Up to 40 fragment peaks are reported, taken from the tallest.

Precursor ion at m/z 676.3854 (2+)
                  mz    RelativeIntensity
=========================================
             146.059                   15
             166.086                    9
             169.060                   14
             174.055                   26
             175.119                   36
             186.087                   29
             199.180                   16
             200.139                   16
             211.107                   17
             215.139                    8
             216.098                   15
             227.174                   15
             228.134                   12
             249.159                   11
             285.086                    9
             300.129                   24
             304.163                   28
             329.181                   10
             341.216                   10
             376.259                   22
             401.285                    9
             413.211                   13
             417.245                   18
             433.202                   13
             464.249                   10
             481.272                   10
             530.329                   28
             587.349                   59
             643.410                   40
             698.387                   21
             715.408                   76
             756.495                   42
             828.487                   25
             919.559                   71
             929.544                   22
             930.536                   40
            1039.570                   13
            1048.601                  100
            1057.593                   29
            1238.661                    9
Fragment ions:
| m/z | ion |
|---|---|
| 175.119 | y1 |
| 304.163 | b2 |
| 401.285 | y3 |
| 433.202 | b3 |
| 530.329 | y4 |
| 643.410 | y5 |
| 756.495 | y6 |
| 919.559 | y7 |
| 1048.601 | y8 |
| 1238.661 | y9 |
Shortlist:
1. LW[+3.9949]EYLLELLR (confidence 90%)
Mods: oxidation to kynurenine on W2 | Molecular formula: C65H102N14O17 | Precursor error: +1.1 ppm | Share of listed intensity explained: 38% | From protein: Spectrin beta chain, non-erythrocytic 1 (SPTBN1, Q01082) | Taxon: Homo sapiens | Order not fixed by the main ion series: none

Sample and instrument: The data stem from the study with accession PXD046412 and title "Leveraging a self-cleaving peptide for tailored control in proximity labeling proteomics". The analysed material came from Homo sapiens. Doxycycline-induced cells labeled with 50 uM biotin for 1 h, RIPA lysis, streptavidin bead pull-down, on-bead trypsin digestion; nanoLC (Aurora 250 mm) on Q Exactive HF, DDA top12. Sample details: material: cells; extract: streptavidin pull-down of biotinylated proteins. Peptides were produced with trypsin as the protease. Mass spectrometer used: Q Exactive HF. Fragments with a clear isotope pattern were recalculated as singly charged ions.